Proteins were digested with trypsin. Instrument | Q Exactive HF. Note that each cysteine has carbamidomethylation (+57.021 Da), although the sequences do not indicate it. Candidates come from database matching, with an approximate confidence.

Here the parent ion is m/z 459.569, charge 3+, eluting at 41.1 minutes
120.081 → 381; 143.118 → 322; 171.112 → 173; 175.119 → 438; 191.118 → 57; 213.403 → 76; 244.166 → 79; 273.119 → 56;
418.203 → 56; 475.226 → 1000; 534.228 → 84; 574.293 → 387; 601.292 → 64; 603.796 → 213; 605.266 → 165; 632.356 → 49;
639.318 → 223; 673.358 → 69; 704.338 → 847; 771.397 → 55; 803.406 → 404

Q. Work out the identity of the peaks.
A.
| m/z | ion |
|---|---|
| 175.119 | y1 +R |
| 418.203 | y3 +QD |
| 475.226 | y4 +G |
| 574.293 | y5 +V |
| 673.358 | y6 +V |
| 603.796 | y10²⁺ |
| 639.318 | y11²⁺ +A |
| 171.112 | b2 +VA |
| 704.338 | b6 |
| 803.406 | b7 +V |
| 273.119 | y2-NH3 |
| 143.118 | a2 |
| 534.228 | int FRDD |
| 120.081 | immonium F |

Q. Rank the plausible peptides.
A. VAFRDDVVGQDR [99%]